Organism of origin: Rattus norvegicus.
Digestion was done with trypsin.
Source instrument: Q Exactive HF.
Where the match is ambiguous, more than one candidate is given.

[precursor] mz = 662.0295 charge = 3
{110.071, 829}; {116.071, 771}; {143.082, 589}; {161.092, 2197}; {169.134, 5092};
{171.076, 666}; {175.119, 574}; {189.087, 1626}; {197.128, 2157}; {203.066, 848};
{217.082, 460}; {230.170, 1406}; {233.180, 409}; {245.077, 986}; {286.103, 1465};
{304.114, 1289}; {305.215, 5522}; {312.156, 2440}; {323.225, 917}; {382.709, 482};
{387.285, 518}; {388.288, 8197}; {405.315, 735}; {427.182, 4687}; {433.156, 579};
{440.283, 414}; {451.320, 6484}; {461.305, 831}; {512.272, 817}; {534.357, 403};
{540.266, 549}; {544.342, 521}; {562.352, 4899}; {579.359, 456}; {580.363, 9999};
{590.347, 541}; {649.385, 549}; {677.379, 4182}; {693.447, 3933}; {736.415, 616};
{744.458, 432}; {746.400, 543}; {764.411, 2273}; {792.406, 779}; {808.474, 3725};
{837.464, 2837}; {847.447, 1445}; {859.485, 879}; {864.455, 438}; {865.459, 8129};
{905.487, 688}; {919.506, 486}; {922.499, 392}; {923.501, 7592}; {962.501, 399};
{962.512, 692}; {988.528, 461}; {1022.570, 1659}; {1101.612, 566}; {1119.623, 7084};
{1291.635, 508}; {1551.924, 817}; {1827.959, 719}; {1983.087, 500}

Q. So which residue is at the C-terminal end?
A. Lysine [K].

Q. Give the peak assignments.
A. 580.36 -> y_2; 865.46 -> b_5; 923.50 -> y_5; 1119.62 -> y_7; 451.32 -> y_1; 305.22 -> whole tag; 169.13 -> int PV-CO; 562.35 -> y_2-H2O; 427.18 -> int PVDD; 677.38 -> int DEK(+304.21); 693.45 -> y_3; 808.47 -> y_4; 837.46 -> a_5; 312.16 -> int PVD; 764.41 -> int SDEK(+304.21); 161.09 -> a_2; 197.13 -> int PV; 1022.57 -> y_6; 189.09 -> b_2; 286.10 -> b_3-H2O; 847.45 -> b_5-H2O; 304.11 -> b_3; 245.08 -> int DE; 203.07 -> int SD; 1551.92 -> y_8; 962.51 -> b_6; 905.49 -> y_5-H2O; 171.08 -> b_2-H2O; 433.16 -> b_4; 1101.61 -> y_7-H2O; 540.27 -> int PVDDI; 1291.64 -> b_9; 217.08 -> int DE-CO; 744.46 -> int K(+304.21)PVD

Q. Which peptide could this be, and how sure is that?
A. TSDEK(+304.21)PVDDIEK(+304.21)
Confidence: very strong